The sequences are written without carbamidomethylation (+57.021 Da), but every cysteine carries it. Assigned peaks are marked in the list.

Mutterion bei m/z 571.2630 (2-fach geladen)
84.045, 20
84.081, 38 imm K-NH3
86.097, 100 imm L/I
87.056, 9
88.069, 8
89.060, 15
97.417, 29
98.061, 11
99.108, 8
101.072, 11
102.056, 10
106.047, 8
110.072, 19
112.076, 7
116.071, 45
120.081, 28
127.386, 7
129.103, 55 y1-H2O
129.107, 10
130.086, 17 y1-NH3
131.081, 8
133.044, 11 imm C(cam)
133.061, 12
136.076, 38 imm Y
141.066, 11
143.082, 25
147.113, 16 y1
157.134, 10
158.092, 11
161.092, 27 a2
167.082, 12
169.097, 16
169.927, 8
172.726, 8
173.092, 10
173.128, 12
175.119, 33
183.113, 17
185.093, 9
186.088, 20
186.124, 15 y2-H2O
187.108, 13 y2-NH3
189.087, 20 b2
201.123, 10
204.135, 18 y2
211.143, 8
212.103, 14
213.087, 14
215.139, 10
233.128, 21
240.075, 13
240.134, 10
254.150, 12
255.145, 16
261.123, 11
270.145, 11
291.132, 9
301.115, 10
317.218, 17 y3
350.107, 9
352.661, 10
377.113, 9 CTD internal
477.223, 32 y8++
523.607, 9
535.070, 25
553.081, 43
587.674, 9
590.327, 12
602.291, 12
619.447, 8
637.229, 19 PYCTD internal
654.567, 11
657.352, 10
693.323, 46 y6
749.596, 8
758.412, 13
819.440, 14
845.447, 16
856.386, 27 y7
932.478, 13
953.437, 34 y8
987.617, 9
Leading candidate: STPYCTDIGK [0.99]
Chemical formula: C48H76N12O18S
Backbone bonds with an ion: 6 of 9
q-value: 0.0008
Order not fixed by the main ion series: S1-T2, C5-D7

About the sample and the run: Digestion enzyme: trypsin. The spectra were recorded on Q Exactive. The peak lists were processed by MaxQuant, which moves fragments of known charge to their 1+ m/z.